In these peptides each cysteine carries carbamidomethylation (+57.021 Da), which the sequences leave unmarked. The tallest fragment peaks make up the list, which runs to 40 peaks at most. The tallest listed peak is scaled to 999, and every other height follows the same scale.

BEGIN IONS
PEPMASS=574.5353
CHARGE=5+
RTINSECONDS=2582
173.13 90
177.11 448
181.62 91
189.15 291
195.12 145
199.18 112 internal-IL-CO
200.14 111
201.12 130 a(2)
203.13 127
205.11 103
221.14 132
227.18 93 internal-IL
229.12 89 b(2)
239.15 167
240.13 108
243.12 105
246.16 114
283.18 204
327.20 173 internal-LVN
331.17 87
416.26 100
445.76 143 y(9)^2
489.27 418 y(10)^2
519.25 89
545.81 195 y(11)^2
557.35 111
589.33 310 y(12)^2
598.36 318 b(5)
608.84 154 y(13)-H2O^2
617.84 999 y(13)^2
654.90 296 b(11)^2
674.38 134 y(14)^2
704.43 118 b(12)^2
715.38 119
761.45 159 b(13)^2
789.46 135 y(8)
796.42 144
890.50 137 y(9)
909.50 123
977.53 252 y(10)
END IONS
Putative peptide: VEKLQKNEILLVNIGSLSTGGRISATK
ID confidence: 90%
Mods: none
Calculated mass: 2867.6444 Da
Share of listed intensity explained: 59%
Bond coverage: 11 of 26
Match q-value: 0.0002
Protein: Eukaryotic translation initiation factor 2 subunit 3 (eIF2gamma, Q24208)
Measured neutral mass: 2867.640 Da
Order taken from the database: V1-E2, K3-Q5, K6-L11, G20-K27

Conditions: This one is from Drosophila melanogaster. Conditions of this sample: material: ovary; extract: streptavidin-enriched biotinylated peptides. Digestion protease: trypsin. MS instrument: Orbitrap Eclipse | fragmentation: HCD.